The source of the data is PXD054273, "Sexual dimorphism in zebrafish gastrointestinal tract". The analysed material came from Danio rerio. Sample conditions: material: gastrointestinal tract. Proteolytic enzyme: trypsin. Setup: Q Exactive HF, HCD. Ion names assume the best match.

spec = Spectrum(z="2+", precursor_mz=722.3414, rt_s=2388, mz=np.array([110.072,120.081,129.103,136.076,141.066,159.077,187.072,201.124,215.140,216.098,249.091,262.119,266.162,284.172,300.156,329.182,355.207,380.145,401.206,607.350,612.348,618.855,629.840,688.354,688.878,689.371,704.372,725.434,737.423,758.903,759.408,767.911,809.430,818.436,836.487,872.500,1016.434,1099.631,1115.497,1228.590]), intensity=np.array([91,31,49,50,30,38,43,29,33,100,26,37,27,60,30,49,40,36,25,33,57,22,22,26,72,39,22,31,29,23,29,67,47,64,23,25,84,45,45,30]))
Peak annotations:
imm Y 136.076
b2 216.098
b3 329.182
y8 1016.434
y9 1115.497
y10 1228.590
Assignment: SQLVYEDDYGVR - 60%; or anything else - 40%
Neutral mass: 1442.668 Da